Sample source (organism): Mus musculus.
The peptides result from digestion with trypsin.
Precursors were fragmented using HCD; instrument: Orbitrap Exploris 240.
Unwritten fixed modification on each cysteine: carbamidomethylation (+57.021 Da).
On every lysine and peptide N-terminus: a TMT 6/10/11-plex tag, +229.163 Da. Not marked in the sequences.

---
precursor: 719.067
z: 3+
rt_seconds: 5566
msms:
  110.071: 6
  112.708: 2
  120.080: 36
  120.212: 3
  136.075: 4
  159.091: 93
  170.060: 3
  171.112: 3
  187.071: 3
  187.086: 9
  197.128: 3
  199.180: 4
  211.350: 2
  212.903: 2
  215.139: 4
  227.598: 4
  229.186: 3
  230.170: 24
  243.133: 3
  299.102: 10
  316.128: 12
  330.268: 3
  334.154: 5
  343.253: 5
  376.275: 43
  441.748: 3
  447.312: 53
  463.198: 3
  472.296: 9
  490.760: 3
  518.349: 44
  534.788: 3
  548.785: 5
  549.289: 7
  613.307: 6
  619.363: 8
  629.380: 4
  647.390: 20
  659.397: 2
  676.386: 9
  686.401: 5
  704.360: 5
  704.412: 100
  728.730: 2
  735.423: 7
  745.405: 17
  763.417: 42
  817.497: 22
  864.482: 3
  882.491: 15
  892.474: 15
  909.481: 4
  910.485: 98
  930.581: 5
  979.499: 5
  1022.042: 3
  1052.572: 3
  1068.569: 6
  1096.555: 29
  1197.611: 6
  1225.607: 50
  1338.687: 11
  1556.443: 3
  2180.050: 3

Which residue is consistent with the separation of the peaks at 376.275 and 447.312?
Spacing 71.037 -> alanine (A), residue mass 71.037.

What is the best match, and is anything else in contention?
#1 LEFGSFWELIGEAAK [very high]

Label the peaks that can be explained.
imm. F 120.080
imm. W 159.091
internal IG 171.112
internal GE 187.071
internal EL-CO 215.139
intact tag 230.170
internal EL 243.133
internal WE 316.128
internal FW 334.154
b1 343.253
y1 376.275
y2 447.312
internal FWE 463.198
b2 472.296
y3 518.349
b3 619.363
y4-H2O 629.380
y4 647.390
b4 676.386
y5-H2O 686.401
y5 704.412
a5 735.423
b5-H2O 745.405
b5 763.417
y6 817.497
a6 882.491
b6-H2O 892.474
b6 910.485
y7 930.581
a7 1068.569
b7 1096.555
a8 1197.611
b8 1225.607
b9 1338.687

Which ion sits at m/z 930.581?
m/z: 930.581 | Ion: y7 | Description: the last 7 residues (LIGEAAK), charge 1+

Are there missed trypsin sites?
There are none.

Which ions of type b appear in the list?
b1, b2, b3, b4, b5, b6, b7, b8 and b9.

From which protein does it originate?
Protein S100-A14 (S100a14, Q9D2Q8), residues 79 to 93.